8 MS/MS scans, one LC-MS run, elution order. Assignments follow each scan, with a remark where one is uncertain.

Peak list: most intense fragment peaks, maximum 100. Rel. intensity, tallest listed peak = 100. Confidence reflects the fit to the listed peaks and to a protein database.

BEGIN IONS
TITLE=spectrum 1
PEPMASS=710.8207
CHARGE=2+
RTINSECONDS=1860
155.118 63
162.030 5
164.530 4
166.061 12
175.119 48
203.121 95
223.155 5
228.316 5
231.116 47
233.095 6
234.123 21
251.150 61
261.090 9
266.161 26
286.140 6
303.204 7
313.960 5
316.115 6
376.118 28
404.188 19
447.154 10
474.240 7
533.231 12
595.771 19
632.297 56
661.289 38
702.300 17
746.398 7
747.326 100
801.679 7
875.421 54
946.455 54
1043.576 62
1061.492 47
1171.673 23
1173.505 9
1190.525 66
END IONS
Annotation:
y1 +R 175.119
y3 +ND 404.188
y4 +E 533.231
y5 +V 632.297
y6 +N[+0.9840] 747.326
y7 +K 875.421
y8 +A 946.455
y9 +D 1061.492
y10 +E 1190.525
y10++ 595.771
y11++ +M 661.289
b2 +VM 231.116
y10-NH3 1173.505
a2 203.121
p-NH3++ 702.300
int(ME-CO) 233.095
int(ME) 261.090
int(EDA) 316.115
int(MED) 376.118
int(MEDA) 447.154
Leading candidate: VMEDAKN[+0.9840]VENDR
How sure: 0.99
Formula: C56H93N17O24S
Share of listed intensity explained: 69%
Observed mass: 1419.627 Da

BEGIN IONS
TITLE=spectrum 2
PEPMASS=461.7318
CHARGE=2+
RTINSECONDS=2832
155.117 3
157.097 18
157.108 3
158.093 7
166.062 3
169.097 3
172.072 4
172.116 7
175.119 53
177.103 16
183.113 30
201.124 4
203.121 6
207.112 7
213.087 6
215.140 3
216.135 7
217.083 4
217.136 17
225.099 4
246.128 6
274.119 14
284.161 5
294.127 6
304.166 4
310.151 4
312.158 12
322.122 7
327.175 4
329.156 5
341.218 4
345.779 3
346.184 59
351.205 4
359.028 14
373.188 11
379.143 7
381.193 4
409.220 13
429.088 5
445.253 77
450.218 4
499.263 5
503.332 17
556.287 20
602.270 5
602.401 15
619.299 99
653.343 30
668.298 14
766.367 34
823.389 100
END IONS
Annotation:
y1 +R 175.119
y3 +GN 346.184
y4 +V 445.253
y5 +C[+71.0371] 619.299
y5++ 310.151
y6 +F 766.367
y7 +G 823.389
b2 +VG 157.097
b3 +F 304.166
y1-H2O 157.108
y1-NH3 158.093
y3-NH3 329.156
y5-NH3 602.270
int(GN) 172.072
int(FC[+71.0371]-CO) 294.127
int(FC[+71.0371]) 322.122
int(GFC[+71.0371]) 379.143
Leading candidate: VGFC[+71.0371]VGNR
How sure: 0.90
Formula: C39H63N13O11S
Share of listed intensity explained: 60%
Observed mass: 921.449 Da

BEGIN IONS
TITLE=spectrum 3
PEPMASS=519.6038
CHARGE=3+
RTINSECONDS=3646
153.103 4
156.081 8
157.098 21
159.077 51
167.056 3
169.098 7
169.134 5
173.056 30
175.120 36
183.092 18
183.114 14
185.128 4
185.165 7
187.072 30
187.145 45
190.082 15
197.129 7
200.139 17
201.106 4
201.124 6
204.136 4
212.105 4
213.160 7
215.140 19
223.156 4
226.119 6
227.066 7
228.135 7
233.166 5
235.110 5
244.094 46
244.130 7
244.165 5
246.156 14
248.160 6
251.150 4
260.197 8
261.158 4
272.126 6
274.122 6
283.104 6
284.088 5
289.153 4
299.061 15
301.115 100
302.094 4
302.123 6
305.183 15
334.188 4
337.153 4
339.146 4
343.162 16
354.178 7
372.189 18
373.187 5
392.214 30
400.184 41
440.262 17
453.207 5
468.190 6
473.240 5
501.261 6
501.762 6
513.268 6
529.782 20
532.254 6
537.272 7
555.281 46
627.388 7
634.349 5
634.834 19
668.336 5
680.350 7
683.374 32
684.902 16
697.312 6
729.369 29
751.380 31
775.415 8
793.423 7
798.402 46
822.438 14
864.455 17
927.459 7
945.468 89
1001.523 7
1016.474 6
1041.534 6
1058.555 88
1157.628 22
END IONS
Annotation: no assignments
Leading candidate: unknown
Observed mass: 1555.790 Da

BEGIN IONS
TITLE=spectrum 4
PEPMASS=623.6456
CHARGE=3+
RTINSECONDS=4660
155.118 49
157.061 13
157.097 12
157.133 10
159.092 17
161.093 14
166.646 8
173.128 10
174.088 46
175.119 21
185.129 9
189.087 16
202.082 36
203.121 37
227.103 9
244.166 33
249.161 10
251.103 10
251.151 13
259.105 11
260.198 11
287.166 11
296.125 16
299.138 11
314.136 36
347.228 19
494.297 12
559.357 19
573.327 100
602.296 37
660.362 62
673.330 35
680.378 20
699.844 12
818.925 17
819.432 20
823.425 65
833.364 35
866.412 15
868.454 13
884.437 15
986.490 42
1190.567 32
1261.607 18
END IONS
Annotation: no assignments
Leading candidate: none found
Observed mass: 1867.915 Da

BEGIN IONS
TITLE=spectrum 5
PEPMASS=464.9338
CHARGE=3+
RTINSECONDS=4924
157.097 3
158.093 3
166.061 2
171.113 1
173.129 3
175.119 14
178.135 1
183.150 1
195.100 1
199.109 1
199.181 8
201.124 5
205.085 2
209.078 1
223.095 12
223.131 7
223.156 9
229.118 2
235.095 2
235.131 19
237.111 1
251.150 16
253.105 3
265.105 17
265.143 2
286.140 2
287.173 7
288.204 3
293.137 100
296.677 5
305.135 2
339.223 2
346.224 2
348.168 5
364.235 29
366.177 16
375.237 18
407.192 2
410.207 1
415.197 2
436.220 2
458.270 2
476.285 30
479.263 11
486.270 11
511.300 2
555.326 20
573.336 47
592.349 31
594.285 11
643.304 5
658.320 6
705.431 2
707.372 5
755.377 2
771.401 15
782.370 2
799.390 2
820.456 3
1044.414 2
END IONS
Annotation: no assignments
Leading candidate: no confident match
Observed mass: 1391.780 Da

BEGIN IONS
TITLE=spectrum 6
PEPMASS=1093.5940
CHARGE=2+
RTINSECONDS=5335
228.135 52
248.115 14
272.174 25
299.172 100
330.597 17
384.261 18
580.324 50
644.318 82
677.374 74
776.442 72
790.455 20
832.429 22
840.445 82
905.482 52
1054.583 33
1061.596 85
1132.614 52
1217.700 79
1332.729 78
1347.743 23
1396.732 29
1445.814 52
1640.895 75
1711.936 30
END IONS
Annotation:
y11 1061.596
b2 +VQ 228.135
b3 +A 299.172
Leading candidate: VQAAQPGRRC[+57.0215]FVAGAIGPTTK selected as M+1
How sure: 0.50
Observed mass: 2185.173 Da (M+1 peak)

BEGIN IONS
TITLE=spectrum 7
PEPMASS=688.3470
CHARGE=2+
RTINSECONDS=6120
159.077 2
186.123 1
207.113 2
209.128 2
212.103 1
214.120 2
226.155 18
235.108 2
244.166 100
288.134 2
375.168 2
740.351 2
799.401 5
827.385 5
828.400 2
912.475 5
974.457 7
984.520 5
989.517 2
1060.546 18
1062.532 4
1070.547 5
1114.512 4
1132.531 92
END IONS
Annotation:
y2 +PK 244.166
y7 799.401
y8 +I 912.475
y10 +SA 1070.547
b2 +AS 159.077
b11 1132.531
y2-H2O 226.155
b3-H2O 288.134
b4-H2O 375.168
b11-H2O 1114.512
int(SF-CO) 207.113
int(SF) 235.108
Leading candidate: ASFSAISLAFDPK and a sodium ion in place of a proton (+21.982 Da), position not fixed by the fragments
How sure: 0.40
Observed mass: 1374.679 Da

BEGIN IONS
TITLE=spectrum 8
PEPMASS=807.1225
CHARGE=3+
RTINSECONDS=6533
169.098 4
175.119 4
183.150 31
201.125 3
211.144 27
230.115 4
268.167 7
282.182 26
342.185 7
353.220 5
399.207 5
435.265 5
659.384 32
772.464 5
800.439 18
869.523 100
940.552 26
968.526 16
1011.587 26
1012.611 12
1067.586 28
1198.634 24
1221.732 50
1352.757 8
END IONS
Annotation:
y1 +R 175.119
y7 659.384
y8 +I 772.464
y9 +P 869.523
y9++ 435.265
y10 +A 940.552
y11 +A 1011.587
y13 +PL 1221.732
y14 +M 1352.757
b7 800.439
b9 +PA 968.526
b10 +V 1067.586
b11 +M 1198.634
int(PA) 169.098
int(PL-CO) 183.150
int(PL) 211.144
int(PAV) 268.167
int(PLA) 282.182
int(MPL) 342.185
int(PLAA) 353.220
int(PAVM) 399.207
Leading candidate: KLVD[+14.0157]IGC[+57.0215]PAVMPLAAPIGSGLGIR
How sure: 0.30
Could also be: K[+14.0157]LVDIGC[+57.0215]PAVMPLAAPIGSGLGIR (confidence 0.10)
Observed mass: 2418.346 Da

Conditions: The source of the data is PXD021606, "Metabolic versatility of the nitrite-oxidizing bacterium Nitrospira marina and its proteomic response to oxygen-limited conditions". The biological source of the sample is Nitrospira marina Nb-295. Nitrospira marina Nb-295 genome was analysed and its physiology tested; the proteome was compared between cultures grown at atmospheric O2 (~200 µM) and O2-limiting conditions (~5.6 µM). Cells were harvested in exponential growth from replicate cultures of each treatment and analysed by shotgun proteomics with spectral counting. Peptides were generated by digestion with trypsin. Spectra from Q Exactive.